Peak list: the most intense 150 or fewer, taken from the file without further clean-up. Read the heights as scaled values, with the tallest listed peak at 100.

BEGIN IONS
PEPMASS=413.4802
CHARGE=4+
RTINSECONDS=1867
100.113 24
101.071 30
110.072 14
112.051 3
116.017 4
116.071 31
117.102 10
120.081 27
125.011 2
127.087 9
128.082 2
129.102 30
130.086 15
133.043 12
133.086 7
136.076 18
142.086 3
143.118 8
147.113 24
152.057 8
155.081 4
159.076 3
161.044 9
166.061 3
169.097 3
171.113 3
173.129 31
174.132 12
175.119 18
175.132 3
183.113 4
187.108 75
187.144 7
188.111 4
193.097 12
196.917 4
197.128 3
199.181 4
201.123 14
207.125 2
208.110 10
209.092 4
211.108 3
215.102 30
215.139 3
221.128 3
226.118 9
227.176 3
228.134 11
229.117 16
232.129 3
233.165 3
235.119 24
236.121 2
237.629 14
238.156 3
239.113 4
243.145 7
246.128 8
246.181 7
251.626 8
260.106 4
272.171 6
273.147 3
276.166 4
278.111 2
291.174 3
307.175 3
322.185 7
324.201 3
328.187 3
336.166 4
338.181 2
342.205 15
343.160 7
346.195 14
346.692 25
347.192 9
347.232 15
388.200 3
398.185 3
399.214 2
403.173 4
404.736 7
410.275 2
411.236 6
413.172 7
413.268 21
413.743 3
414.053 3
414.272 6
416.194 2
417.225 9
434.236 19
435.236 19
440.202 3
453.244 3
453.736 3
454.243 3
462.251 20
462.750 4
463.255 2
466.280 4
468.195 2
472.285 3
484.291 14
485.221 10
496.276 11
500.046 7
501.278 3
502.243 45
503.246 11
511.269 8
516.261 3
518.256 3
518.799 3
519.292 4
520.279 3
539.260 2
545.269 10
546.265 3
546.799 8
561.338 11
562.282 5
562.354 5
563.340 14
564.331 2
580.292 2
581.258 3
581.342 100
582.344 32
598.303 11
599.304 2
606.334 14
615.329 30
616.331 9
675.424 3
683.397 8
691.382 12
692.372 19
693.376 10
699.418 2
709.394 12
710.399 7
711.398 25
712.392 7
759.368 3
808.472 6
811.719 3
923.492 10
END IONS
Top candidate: NKVC(+57.02)LLDVQPHTVK
ID confidence: secure, 99%
Mods: carbamidomethylation on C4
Error: -0.4 ppm
Bond coverage: 11 of 13
Taxon: Homo sapiens
Observed mass: 1649.892 Da
Fragment matches:
y1: 147.113
y2: 246.181
y3: 347.232
y4: 484.291
y5: 581.342
y5(2+): 291.174
y6: 709.394
y7: 808.472
y7(2+): 404.736
y8: 923.492
y8(2+): 462.251
y9(2+): 518.799
y9(3+): 346.195
b2: 243.145
b4: 502.243
b4(2+): 251.626
b5: 615.329
y1-H2O: 129.102
y1-NH3: 130.086
y4-H2O: 466.280
y6-H2O: 691.382
y6-NH3: 692.372
y6-NH3(2+): 346.692
y8-H2O(2+): 453.244
y8-NH3(2+): 453.736
b2-NH3: 226.118
b3-H2O: 324.201
b4-NH3: 485.221
b5-NH3: 598.303
internal LDV: 328.187
internal PHT: 336.166
internal HTV: 338.181
internal LLD: 342.205
internal DVQ: 343.160
internal KVC(+57.02): 388.200
internal PHTV: 435.236
Q immonium: 101.071
H immonium: 110.072
C(cam) immonium: 133.043
y6-NH3(2+)+i: 347.192
y8(2+)+i: 462.750
y8(2+)+2i: 463.255
b4+i: 503.246
y5+i: 582.344
b5-NH3+i: 599.304
b5+i: 616.331
y6-NH3+i: 693.376
y6+i: 710.399

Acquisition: Material from Homo sapiens was analysed. Sample details: strain: HEK293T; medium: DMEM with 10% fetal calf serum and 2 mM glutamine; method: Q Exactive, HCD, label-free. The digestion used trypsin. How were the ions fragmented? By HCD.